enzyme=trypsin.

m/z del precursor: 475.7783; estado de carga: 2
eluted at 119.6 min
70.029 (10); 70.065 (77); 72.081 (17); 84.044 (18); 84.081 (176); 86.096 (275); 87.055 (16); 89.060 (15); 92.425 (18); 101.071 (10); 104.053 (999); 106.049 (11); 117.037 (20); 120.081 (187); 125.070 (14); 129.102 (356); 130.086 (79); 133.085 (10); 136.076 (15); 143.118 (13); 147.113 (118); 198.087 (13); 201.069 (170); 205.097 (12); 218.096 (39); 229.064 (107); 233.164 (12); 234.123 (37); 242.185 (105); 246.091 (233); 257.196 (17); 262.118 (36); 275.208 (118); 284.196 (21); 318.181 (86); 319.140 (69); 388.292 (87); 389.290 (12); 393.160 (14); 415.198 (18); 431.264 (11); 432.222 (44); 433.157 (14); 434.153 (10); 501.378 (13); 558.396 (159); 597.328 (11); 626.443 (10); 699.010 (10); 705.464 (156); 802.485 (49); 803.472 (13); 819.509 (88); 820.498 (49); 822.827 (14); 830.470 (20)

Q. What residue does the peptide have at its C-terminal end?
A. K = lysine.

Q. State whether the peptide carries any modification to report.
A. None to report.

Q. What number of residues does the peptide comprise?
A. 8 residues long.

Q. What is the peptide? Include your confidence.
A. {"MNFGILKK": "99%"}

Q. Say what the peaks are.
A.
mz,ion
147.113,y1+
275.208,y2+
388.292,y3+
501.378,y4+
558.396,y5+
705.464,y6+
819.509,y7+
246.091,b2+
393.160,b3+
129.102,y1-H2O+
130.086,y1-NH3+
257.196,y2-H2O+
802.485,y7-NH3+
229.064,b2-NH3+
433.157,b4-NH3+
218.096,a2+
205.097,internal FG
234.123,internal NF-CO
242.185,internal LK
262.118,internal NF
284.196,internal GIL
318.181,internal FGI
319.140,internal NFG
431.264,internal FGIL
432.222,internal NFGI
84.081,imm. K-NH3
86.096,imm. L/I
87.055,imm. N
104.053,imm. M
120.081,imm. F

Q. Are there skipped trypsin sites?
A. Cleavage was missed after K7, for a total of 1.